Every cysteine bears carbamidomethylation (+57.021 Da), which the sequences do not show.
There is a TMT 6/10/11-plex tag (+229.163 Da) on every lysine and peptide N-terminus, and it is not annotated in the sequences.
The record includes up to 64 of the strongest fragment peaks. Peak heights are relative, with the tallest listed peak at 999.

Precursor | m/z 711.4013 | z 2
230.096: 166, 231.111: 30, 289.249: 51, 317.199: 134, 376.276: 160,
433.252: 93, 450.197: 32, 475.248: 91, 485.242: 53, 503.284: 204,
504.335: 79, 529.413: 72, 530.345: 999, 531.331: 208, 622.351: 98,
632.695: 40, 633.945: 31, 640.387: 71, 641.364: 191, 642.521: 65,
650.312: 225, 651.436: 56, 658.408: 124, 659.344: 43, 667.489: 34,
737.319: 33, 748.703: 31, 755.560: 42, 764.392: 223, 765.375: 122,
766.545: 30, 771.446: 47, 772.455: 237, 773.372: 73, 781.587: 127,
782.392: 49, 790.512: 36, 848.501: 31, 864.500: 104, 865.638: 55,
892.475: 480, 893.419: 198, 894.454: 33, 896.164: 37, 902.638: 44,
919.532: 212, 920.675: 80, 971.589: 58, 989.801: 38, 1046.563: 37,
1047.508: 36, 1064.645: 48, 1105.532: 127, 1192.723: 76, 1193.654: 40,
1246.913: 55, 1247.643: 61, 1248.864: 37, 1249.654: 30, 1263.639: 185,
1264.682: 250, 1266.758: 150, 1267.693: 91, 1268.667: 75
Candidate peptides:
  SWFNQPGK | 99%
Mods: only the fixed ones | Molecular formula: C61[13C]8H102N14[15N]2O16 | Share of listed intensity explained: 44% | Bond coverage: 6 of 7 | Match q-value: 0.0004 | From protein: 60S ribosomal protein L13 (PCAL00307_LOCUS21707, A0A7S4A7F1) | Residues whose order the peaks leave open: P6-G7
Fragment ions: 376.28 is y_1, 530.35 is y_3, 658.41 is y_4, 772.46 is y_5, 919.53 is y_6, 317.20 is b_1, 503.28 is b_2, 764.39 is b_4, 892.48 is b_5, 1046.56 is b_7, 641.36 is y_4-NH3, 622.35 is a_3

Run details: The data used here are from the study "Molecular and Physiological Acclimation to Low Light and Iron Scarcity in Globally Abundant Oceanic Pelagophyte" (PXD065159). Sample species: Pelagomonas calceolata. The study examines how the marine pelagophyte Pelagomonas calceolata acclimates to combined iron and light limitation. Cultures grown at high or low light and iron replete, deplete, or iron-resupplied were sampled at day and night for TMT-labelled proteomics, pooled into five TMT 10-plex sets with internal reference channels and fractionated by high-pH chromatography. The sample: strain: CCMP1756; material: cells; medium: Aquil synthetic seawater; mixed conditions: iron replete, deplete and resupply at high and low light, day and night, plus pooled reference; fraction: 9. Digestion: trypsin. Recorded with CID fragmentation (instrument: LTQ Orbitrap Velos).